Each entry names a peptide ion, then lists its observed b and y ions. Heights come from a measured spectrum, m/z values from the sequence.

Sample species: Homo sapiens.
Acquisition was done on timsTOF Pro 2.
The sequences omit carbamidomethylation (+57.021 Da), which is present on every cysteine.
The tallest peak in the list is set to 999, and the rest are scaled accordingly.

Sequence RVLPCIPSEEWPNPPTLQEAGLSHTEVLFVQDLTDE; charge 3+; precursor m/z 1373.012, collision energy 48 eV
364.1351 (999) = y3
369.2609 (509) = b3
592.2460 (688) = y5
626.3443 (820) = b5
720.3046 (829) = y6
739.4283 (622) = b6
819.3730 (698) = y7
923.5131 (584) = b8
966.4415 (415) = y8
1079.5255 (631) = y9
1178.5940 (547) = y10
1181.5983 (820) = b10
1221.6053 (509) = y22++
1270.1317 (820) = y23++
1286.6469 (688) = b23++
1367.6776 (471) = b11
1375.6796 (631) = y25++
1464.7303 (452) = b12
1468.7192 (942) = y26++
1519.7556 (688) = b27++
1578.7733 (434) = b13

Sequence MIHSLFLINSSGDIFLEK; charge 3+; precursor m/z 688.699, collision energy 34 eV
535.2968 (836) = b9++
536.3079 (601) = y4
578.8128 (612) = b10++
582.3068 (438) = b5
729.3752 (652) = b6
764.4189 (714) = y6
821.4404 (999) = y7
842.4593 (102) = b7
995.5044 (805) = y9
1069.5863 (510) = b9
1109.5474 (479) = y10

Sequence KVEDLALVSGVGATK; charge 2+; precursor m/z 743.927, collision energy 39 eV
472.2402 (817) = b4
532.3090 (643) = y6
585.3243 (817) = b5
619.3409 (663) = y7
656.3614 (461) = b6
718.4094 (960) = y8
769.4454 (778) = b7
831.4935 (893) = y9
868.5139 (471) = b8
902.5306 (730) = y10
1015.6146 (605) = y11
1259.6842 (999) = y13

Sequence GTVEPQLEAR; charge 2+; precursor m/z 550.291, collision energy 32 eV
246.1561 (278) = y2
375.1987 (292) = y3
387.1874 (336) = b4
488.2827 (398) = y4
616.3413 (206) = y5
713.3940 (999) = y6
842.4366 (491) = y7
854.4254 (316) = b8
941.5051 (192) = y8

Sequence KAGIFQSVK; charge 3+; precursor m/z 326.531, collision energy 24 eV
257.1608 (931) = b3
333.2133 (834) = y3
370.2449 (654) = b4
461.2718 (999) = y4
608.3402 (481) = y5

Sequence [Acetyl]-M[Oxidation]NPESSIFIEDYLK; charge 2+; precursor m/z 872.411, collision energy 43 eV
304.0962 (669) = b2
401.1489 (999) = b3
530.1915 (715) = b4
538.2872 (692) = y4
617.2236 (999) = b5
667.3297 (669) = y5
780.4138 (538) = y6
817.3397 (361) = b7
927.4822 (845) = y7
964.4081 (684) = b8
1040.5663 (461) = y8
1127.5983 (438) = y9
1214.6304 (661) = y10
1343.6730 (645) = y11
1440.7257 (369) = y12

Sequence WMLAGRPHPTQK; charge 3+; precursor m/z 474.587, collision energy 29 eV
318.1271 (458) = b2
376.2191 (559) = y3
460.7567 (472) = y8++
473.2718 (407) = y4
496.2752 (717) = y9++
502.2483 (254) = b4
523.7713 (412) = b9++
552.8173 (999) = y10++
618.3375 (897) = y11++
638.3244 (462) = b11++
707.3835 (333) = y6
715.3708 (444) = b6
920.5061 (240) = y8
991.5432 (379) = y9

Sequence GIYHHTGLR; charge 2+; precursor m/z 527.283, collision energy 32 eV
446.2722 (892) = y4
471.2350 (475) = b4
583.3311 (999) = y5
720.3900 (679) = y6
883.4533 (873) = y7

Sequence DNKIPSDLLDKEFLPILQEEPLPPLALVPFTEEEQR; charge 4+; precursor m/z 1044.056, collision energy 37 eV
471.2562 (294) = b4
518.2407 (999) = y8++
561.2627 (410) = y4
567.7749 (396) = y9++
716.3776 (43) = y12++
813.4303 (603) = y14++
814.9301 (454) = b14++
863.4565 (367) = b15++
918.4987 (362) = y16++
938.4214 (164) = y7
976.5406 (512) = b17++
1035.4741 (806) = y8
1111.5630 (492) = b10
1134.5426 (106) = y9
1169.6124 (116) = b20++
1274.6809 (285) = b22++
1428.2756 (251) = b25++
1467.7786 (246) = y25++
1520.3363 (362) = b27++
1569.8705 (261) = b28++

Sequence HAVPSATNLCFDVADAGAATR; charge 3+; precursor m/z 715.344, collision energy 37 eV
209.1033 (299) = b2
308.1717 (225) = b3
347.2037 (126) = y3
389.6957 (223) = b8++
416.2196 (349) = y9++
418.2408 (88) = y4
446.2378 (683) = b9++
475.2623 (323) = y5
492.2565 (164) = b5
526.2531 (280) = b10++
546.2994 (178) = y6
563.2936 (270) = b6
627.2826 (251) = y12++
657.3008 (237) = b12++
661.3264 (560) = y7
664.3413 (306) = b7
706.8350 (309) = b13++
732.3635 (999) = y8
742.3536 (147) = b14++
778.3842 (299) = b8
831.4319 (251) = y9
891.4683 (164) = b9
918.9309 (116) = y18++
946.4589 (266) = y10
1051.4989 (128) = b10
1093.5272 (309) = y11
1198.5674 (173) = b11
1253.5579 (69) = y12